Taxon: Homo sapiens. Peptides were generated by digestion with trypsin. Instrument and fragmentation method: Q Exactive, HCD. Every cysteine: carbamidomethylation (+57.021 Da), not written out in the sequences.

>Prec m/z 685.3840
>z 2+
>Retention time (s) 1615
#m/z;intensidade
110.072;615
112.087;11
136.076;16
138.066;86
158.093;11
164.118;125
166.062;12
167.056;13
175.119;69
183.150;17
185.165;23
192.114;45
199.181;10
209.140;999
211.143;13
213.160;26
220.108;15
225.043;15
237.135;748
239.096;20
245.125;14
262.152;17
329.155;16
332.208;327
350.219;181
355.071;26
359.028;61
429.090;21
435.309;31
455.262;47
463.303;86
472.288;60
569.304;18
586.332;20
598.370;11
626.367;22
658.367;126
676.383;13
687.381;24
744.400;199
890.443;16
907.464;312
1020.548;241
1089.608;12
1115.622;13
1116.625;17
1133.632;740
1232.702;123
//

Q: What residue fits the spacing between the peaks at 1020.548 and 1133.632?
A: The two peaks differ by 113.084; this matches leucine or isoleucine (L/I), residue mass 113.084.

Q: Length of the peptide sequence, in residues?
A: Length: 12 residues.

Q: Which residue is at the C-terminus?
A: R (arginine).

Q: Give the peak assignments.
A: y1 = 175.119, y2 = 262.152, y4 = 472.288, y5 = 586.332, y6 = 687.381, y7 = 744.400, y8 = 907.464, y9 = 1020.548, y10 = 1133.632, y11 = 1232.702, b2 = 237.135, b3 = 350.219, b4 = 463.303, b5 = 626.367, y1-NH3 = 158.093, y2-NH3 = 245.125, y4-NH3 = 455.262, y5-NH3 = 569.304, y8-NH3 = 890.443, y10-H2O = 1115.622, b3-H2O = 332.208, a2 = 209.140, a4 = 435.309, a5 = 598.370, parent-H2O^2 = 676.383, internal PL-CO = 183.150, internal VL-CO = 185.165, internal PL = 211.143, internal VL = 213.160, Imm-H = 110.072, Imm-R-NH3 = 112.087, Imm-Y = 136.076, y10-H2O 13C = 1116.625

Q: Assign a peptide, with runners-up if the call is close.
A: HVLLYGTNPLSR
Est. probability: 99%

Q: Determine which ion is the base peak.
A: The annotation at m/z 209.140 is a2, which stands for the first 2 residues (HV), charge 1+, minus CO.

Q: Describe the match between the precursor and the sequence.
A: The mass error is +1.5 ppm, as the calculated m/z is 685.3830.

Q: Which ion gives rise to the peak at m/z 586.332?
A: m/z 586.332 represents y5, namely the last 5 residues (NPLSR), charge 1+.